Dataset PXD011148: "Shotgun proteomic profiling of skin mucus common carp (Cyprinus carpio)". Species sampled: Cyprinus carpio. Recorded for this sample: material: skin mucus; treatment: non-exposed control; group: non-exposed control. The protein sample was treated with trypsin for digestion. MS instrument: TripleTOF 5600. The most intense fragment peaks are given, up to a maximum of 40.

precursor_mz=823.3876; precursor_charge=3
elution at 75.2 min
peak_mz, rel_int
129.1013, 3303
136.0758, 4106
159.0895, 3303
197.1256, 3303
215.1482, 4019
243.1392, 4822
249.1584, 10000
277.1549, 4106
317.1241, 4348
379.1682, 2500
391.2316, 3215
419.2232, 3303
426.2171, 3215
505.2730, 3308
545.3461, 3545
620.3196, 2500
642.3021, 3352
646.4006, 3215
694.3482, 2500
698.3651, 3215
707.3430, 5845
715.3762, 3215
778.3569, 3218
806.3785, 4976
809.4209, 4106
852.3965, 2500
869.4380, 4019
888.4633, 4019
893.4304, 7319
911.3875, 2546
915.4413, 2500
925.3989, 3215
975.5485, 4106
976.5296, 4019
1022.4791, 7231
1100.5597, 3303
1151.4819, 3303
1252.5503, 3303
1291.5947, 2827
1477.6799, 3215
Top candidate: VAMNSVINGSWGTEESVSDNPFK
Match confidence: 90%
Modified residues: none
Matched intensity: 28%
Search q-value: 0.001
Precursor neutral mass: 2467.141 Da
Residues the ladder does not order: V1-I7, N8-G12, T13-E14, S16-D19, P21-K23
Annotated peaks: 391.2316 = y3 | 505.2730 = y4 | 893.4304 = y8 | 1022.4791 = y9 | 1252.5503 = y11 | 715.3762 = b7 | 129.1013 = y1-H2O | 277.1549 = y2-NH3 | 317.1241 = internal-AMN | 159.0895 = Imm-W